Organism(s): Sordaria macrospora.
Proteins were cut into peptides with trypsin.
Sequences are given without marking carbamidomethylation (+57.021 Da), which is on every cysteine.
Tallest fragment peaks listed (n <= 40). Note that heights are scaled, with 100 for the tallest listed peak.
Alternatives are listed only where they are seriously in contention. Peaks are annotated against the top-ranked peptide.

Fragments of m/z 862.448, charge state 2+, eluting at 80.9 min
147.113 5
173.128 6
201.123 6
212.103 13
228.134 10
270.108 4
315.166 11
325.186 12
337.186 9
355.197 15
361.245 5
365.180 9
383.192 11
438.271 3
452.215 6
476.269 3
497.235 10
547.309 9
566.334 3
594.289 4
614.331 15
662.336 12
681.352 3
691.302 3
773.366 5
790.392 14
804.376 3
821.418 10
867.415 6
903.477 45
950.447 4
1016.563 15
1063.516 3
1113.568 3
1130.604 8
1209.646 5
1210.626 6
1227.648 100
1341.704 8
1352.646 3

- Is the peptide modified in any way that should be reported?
  Yes, the peptide bears cyclisation to pyroglutamate on the N-terminus.

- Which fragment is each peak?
    1227.65 y11
  903.48 y8
  1016.56 y9
  614.33 y11++
  355.20 a4
  790.39 y7
  212.10 internal NP
  662.34 y6
  325.19 internal LNP
  383.19 b4
  315.17 internal SLN
  497.24 b5
  821.42 b8
  228.13 internal LN
  547.31 y5
  365.18 b4-H2O
  1341.70 y12
  1130.60 y10
  173.13 internal SL-CO
  1210.63 y11-NH3
  201.12 internal SL
  361.25 y3
  147.11 y1
  773.37 y7-NH3
  1209.65 y11-H2O
  270.11 b3
  594.29 b6
  691.30 b7-NH3
  476.27 y4
  681.35 internal PNILQD
  438.27 internal PNIL
  566.33 internal PNILQ
  1113.57 y10-NH3

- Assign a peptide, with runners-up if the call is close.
  (pyro)-QASLNPNILQDADTIK
Certainty: near certain

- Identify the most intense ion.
  m/z 1227.648 is identified as y11, representing the last 11 residues (PNILQDADTIK), charge 1+.

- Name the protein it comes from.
  Importin N-terminal domain-containing protein (SMACR_02502, A0A8S8ZG42), residues 669 to 684.

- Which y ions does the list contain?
  y1, y3, y4, y5, y6, y7, y8, y9, y10, y11 and y12.